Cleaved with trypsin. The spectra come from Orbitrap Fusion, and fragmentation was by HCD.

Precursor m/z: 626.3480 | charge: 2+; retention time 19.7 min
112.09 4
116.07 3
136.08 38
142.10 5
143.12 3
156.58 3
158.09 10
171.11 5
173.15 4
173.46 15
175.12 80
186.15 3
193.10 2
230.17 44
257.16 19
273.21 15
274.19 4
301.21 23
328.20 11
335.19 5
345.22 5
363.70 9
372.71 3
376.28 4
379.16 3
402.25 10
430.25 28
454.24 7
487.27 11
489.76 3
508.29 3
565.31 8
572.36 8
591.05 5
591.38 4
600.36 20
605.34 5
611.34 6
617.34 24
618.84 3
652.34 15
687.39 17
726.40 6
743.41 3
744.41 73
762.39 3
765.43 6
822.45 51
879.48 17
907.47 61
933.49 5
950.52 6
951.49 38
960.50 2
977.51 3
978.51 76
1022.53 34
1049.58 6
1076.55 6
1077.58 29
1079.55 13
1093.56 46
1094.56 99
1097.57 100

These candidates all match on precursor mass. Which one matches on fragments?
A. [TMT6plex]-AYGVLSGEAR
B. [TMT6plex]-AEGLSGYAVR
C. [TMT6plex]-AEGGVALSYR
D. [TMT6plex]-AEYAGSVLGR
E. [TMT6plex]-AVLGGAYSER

Option B. Matched b and y ions: 4 for A, 18 for B, 8 for C, 8 for D and 4 for E.

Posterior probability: 0.99
Peak annotations:
| m/z | ion |
|---|---|
| 112.09 | immonium R-NH3 |
| 136.08 | immonium Y |
| 143.12 | internal-GL-CO |
| 158.09 | y1-NH3 |
| 171.11 | internal-GL |
| 175.12 | y1 |
| 230.17 | whole tag |
| 257.16 | y2-NH3 |
| 273.21 | a1 |
| 274.19 | y2 |
| 301.21 | b1 |
| 328.20 | y3-NH3 |
| 345.22 | y3 |
| 379.16 | internal-SGYA |
| 402.25 | a2 |
| 430.25 | b2 |
| 487.27 | b3 |
| 508.29 | y4 |
| 565.31 | y5 |
| 572.36 | a4 |
| 600.36 | b4 |
| 617.34 | precursor-H2O++ |
| 652.34 | y6 |
| 687.39 | b5 |
| 726.40 | b6-H2O |
| 744.41 | b6 |
| 765.43 | y7 |
| 822.45 | y8 |
| 879.48 | a7 |
| 907.47 | b7 |
| 933.49 | y9-H2O |
| 950.52 | a8 |
| 951.49 | y9 |
| 960.50 | b8-H2O |
| 978.51 | b8 |
| 1049.58 | a9 |
| 1077.58 | b9 |